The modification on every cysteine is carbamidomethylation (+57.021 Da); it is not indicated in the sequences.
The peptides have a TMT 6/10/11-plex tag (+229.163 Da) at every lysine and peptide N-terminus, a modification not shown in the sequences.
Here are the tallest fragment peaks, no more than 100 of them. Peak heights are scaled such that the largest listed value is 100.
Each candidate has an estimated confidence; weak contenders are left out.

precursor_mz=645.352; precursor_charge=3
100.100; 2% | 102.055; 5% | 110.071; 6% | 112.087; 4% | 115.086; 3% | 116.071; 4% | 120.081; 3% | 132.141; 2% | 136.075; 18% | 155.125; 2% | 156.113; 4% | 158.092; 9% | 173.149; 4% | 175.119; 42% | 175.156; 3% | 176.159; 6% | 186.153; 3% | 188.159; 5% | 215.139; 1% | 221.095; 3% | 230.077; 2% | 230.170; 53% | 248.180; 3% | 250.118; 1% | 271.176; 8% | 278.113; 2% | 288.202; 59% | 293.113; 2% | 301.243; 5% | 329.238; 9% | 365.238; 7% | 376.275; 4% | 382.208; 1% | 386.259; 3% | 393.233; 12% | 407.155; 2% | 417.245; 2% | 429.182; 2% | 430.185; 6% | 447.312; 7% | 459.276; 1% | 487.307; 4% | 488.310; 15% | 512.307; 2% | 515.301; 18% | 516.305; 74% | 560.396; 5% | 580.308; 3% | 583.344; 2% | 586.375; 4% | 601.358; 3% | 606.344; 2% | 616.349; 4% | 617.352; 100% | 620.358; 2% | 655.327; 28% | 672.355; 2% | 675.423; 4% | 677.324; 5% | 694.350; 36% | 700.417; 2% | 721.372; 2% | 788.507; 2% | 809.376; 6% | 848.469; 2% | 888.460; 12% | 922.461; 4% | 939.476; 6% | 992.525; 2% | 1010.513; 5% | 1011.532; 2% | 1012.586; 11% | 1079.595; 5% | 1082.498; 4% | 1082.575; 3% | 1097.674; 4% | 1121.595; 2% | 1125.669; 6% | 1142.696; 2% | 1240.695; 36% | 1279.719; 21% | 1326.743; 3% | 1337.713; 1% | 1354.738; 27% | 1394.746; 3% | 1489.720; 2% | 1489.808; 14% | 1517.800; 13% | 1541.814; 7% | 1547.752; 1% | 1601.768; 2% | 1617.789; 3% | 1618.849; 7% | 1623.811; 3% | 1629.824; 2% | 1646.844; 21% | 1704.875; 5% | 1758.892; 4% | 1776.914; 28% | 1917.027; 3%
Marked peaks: y1 +R = 175.119; y2 +I = 288.202; y3 +E = 417.245; y4 +Y = 580.308; y5 +N = 694.350; y6 +D = 809.376; y7 +I = 922.461; y8 +K = 1279.719; y9 +D = 1394.746; y10 +F = 1541.814; b1 +Y = 393.233; b3 +FD = 655.327; b4 +K = 1012.586; b5 +I = 1125.669; b6 +D = 1240.695; b7 +N = 1354.738; b8 +Y = 1517.800; b9 +E = 1646.844; y1-NH3 = 158.092; y2-NH3 = 271.176; y5-NH3 = 677.324; b7-NH3 = 1337.713; b9-NH3 = 1629.824; a1 = 365.238; a2 = 512.307; a5 = 1097.674; a7 = 1326.743; a8 = 1489.808; a9 = 1618.849; int. DN = 230.077; int. NY-CO = 250.118; int. NY = 278.113; int. YE = 293.113; int. NYE = 407.155; int. DKI = 586.375; int. FDK = 620.358; int. KIDN = 700.417; Imm-E = 102.055; Imm-R-NH3 = 112.087; Imm-F = 120.081; Imm-Y = 136.075; whole tag = 230.170
Ranked matches:
- YFDKIDNYEIR 99%
Modifications: only the fixed ones
Elemental formula: C84[13C]8H138N18[15N]2O25
Monoisotopic mass: 1933.0351 Da
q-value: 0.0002
Observed mass: 1933.034 Da

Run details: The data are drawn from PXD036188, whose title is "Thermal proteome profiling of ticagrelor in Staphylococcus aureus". The sample analysed here came from Staphylococcus aureus. Sample details: tmt mix: ticagrelor doses and temperatures (2D thermal proteome profiling). Digested with trypsin. Tandem mass spectra were obtained on Q Exactive.